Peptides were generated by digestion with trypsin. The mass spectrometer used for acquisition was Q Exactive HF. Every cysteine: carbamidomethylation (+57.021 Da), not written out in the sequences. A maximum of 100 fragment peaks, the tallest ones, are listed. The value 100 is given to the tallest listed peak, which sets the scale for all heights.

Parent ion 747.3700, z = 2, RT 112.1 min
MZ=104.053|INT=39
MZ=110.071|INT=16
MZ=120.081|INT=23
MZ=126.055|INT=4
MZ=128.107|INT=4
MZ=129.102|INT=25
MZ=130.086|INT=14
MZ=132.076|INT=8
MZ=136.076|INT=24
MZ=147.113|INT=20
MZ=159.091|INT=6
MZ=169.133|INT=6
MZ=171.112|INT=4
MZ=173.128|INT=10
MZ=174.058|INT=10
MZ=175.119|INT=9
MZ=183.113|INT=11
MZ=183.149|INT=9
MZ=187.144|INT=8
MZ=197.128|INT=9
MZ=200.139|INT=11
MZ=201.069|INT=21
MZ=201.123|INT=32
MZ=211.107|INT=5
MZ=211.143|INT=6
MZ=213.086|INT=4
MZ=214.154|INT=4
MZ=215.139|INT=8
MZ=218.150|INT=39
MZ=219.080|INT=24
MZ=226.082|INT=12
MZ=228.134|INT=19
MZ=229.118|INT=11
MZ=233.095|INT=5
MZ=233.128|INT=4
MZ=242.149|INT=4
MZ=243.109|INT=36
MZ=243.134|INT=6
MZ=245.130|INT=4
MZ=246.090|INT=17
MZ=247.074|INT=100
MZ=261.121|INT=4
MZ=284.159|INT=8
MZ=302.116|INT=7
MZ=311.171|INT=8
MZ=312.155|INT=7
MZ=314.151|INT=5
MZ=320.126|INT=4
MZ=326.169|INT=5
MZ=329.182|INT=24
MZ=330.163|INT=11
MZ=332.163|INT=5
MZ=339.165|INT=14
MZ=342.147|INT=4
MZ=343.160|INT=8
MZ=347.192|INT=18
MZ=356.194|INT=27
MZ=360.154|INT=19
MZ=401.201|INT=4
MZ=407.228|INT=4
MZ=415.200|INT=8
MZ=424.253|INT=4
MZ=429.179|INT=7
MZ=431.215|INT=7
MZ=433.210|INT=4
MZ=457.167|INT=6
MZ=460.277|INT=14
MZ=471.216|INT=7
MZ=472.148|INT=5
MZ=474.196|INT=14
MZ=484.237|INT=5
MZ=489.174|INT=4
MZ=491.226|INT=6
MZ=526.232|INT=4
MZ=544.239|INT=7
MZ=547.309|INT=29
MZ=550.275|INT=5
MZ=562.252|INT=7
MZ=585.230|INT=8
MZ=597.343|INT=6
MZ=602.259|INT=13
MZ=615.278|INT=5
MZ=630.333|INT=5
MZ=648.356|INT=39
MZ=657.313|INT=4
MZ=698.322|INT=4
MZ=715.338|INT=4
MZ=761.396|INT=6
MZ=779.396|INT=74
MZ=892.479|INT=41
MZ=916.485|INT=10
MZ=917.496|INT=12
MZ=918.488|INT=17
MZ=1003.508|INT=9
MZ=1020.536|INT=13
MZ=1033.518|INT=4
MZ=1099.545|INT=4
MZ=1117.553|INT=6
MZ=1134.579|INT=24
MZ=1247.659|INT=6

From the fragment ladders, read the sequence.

The precursor at m/z 747.3700 with charge 2+ has a neutral mass of 1492.725 Da.

y ladder, read from the C-terminal end, beginning with water plus a proton (19.018):
y1 147.113: +128.095 = K
y2 218.150: +71.037 = A
y3 347.192: +129.042 = E
y4 460.277: +113.085 = L/I
y5 547.309: +87.032 = S
y6 648.356: +101.047 = T
y7 779.396: +131.040 = M
y8 892.479: +113.083 = L/I
y9 1020.536: +128.057 = Q
y10 1134.579: +114.043 = N
y11 1247.659: +113.080 = L/I
MH+ minus the last y ion: 246.07 = maybe D + M; order not shown

In the b series, reading runs from the N-terminus and begins at a proton (1.007):
b2 247.074: +246.067 = maybe D + M; order not shown
b3 360.154: +113.080 = L/I
b4 474.196: +114.042 = N
b5 602.259: +128.063 = Q
b6 715.338: +113.079 = L/I

Putting the steps together: [246.067]LNQLMTSLEAK. This is not a full sequence. Any L could be I.

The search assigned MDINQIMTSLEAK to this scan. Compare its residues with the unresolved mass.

MD weighs 246.067, for the gap of 246.067.
Total: 1492.727 Da calculated, 1492.725 Da from the precursor.

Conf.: very strong
Peaks accounted for: 104.053 (Imm-M) | 129.102 (y1-H2O) | 130.086 (y1-NH3) | 147.113 (y1) | 200.139 (y2-H2O) | 201.123 (y2-NH3) | 214.154 (internal QI-CO) | 215.139 (internal LE-CO) | 218.150 (y2) | 219.080 (a2) | 228.134 (internal IN) | 229.118 (internal DI) | 233.095 (internal MT) | 242.149 (internal QI) | 243.109 (internal NQ) | 243.134 (internal LE) | 245.130 (internal IM) | 247.074 (b2) | 302.116 (internal MTS-H2O) | 320.126 (internal MTS) | 329.182 (y3-H2O) | 330.163 (y3-NH3) | 332.163 (a3) | 342.147 (b3-H2O) | 343.160 (internal DIN) | 347.192 (y3) | 356.194 (internal INQ) | 360.154 (b3) | 401.201 (internal SLEA) | 431.215 (internal TSLE) | 433.210 (internal IMTS) | 460.277 (y4) | 471.216 (internal DINQ) | 474.196 (b4) | 547.309 (y5) | 585.230 (b5-NH3) | 602.259 (b5) | 648.356 (y6) | 698.322 (b6-NH3) | 715.338 (b6) | 779.396 (y7) | 892.479 (y8) | 1003.508 (y9-NH3) | 1020.536 (y9) | 1117.553 (y10-NH3) | 1134.579 (y10) | 1247.659 (y11)